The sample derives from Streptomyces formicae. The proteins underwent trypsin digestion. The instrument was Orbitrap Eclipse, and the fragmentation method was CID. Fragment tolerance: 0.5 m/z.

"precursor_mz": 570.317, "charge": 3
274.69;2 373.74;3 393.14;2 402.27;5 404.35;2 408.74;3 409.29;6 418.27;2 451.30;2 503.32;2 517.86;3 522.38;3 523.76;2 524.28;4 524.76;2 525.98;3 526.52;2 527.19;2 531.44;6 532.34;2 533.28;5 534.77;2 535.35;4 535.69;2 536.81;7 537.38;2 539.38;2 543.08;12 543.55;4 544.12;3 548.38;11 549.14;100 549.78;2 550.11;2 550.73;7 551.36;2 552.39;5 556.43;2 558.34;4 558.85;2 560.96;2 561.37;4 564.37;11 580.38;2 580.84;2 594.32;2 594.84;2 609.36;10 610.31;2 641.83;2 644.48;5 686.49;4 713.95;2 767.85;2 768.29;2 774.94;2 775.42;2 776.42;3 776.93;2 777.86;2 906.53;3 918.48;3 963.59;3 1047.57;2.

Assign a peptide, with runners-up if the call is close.
#1 (+304.21)-LLLM(+15.99)DGHSLAYR, 99%

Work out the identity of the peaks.
ion	m/z
y_6(2+)	373.74
y_7(2+)	402.27
y_3	409.29
y_4	522.38
b_2	531.44
b_2 13C	532.34
y_9(2+)	533.28
precursor-18(3+)	564.37
b_8(2+)	594.32
y_5	609.36
y_5 13C	610.31
b_3	644.48
b_10(2+)	686.49
b_5	906.53
y_8	918.48
b_6	963.59

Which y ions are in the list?
y3, y4, y5, y6, y7, y8 and y9.

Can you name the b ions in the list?
b2, b3, b5, b6, b8 and b10.